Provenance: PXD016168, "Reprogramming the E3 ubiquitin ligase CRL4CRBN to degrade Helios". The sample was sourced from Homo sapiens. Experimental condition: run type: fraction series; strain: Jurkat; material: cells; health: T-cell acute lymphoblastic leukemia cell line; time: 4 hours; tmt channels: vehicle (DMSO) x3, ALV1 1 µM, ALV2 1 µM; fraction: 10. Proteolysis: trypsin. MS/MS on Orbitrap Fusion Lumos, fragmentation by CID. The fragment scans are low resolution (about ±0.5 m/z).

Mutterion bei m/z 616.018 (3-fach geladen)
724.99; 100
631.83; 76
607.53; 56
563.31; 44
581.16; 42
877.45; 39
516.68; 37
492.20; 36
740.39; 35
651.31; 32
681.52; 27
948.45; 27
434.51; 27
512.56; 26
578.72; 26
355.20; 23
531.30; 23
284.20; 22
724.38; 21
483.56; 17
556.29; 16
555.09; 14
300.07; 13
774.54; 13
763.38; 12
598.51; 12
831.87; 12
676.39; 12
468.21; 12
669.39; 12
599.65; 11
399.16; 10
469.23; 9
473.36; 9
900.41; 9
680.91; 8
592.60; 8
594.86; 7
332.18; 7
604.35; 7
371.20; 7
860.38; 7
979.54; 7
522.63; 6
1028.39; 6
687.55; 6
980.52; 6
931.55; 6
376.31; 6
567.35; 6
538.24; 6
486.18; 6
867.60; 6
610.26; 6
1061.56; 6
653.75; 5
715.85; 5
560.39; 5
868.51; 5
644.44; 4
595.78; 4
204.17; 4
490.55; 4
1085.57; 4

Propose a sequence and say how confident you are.
[+42.0106]-AADVSVTHRPPLSPK[+229.1629]
Assignment confidence: 99%

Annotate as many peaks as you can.
y(1)+ at 376.31, y(2)+ at 473.36, y(3)+ at 560.39, y(6)+ at 867.60, y(6)++ at 434.51, y(7)++ at 512.56, y(8)++ at 581.16, y(9)++ at 631.83, y(10)++ at 680.91, y(11)++ at 724.38, y(11)+++ at 483.56, y(12)+++ at 516.68, y(13)++ at 831.87, b(3)+ at 300.07, b(4)+ at 399.16, b(5)+ at 486.18, b(9)+ at 979.54, b(9)++ at 490.55, b(13)++ at 687.55, b(5)-H2O+ at 468.21, b(6)-H2O+ at 567.35, a(4)+ at 371.20, prec-H2O+++ at 610.26